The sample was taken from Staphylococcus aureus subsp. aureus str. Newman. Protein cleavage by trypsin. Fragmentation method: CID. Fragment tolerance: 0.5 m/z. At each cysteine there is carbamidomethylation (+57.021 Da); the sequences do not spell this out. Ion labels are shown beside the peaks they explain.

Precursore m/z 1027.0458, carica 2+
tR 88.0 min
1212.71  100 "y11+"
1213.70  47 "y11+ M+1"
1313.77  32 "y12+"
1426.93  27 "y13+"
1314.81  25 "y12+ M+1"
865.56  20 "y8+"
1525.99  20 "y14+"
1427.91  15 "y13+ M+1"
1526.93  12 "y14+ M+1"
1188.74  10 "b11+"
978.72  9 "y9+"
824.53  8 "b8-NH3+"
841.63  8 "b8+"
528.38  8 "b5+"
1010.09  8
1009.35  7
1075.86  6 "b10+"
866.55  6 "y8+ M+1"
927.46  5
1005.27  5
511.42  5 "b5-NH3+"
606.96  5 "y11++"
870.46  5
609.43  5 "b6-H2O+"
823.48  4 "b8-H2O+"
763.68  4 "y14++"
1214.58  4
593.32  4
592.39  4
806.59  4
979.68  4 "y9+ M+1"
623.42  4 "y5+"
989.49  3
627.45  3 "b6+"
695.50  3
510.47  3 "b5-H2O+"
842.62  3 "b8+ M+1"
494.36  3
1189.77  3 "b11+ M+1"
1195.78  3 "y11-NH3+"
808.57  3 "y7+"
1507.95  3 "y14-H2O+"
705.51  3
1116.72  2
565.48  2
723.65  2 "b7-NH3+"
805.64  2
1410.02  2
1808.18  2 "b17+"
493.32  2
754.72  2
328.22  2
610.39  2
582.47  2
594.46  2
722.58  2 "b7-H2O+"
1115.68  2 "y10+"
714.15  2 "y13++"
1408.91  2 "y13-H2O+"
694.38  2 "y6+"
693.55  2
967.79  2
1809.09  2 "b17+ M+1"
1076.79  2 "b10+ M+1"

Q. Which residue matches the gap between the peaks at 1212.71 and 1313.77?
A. Spacing 101.06 -> threonine (T), residue mass 101.05.

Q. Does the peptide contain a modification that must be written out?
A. None.

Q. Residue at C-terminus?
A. Arginine [R].

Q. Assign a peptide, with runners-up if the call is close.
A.
* SLNNVVLTPHIGNATFEAR	0.99

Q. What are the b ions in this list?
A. b5, b6, b8, b10, b11 and b17.

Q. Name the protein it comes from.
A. Putative 2-hydroxyacid dehydrogenase SAV2305 (SAV2305, Q99RW8), residues 274 to 292.

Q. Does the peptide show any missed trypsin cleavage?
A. None.

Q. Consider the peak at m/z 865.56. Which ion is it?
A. You are looking at y8+ at m/z 865.56, which corresponds to the last 8 residues (GNATFEAR), charge 1+.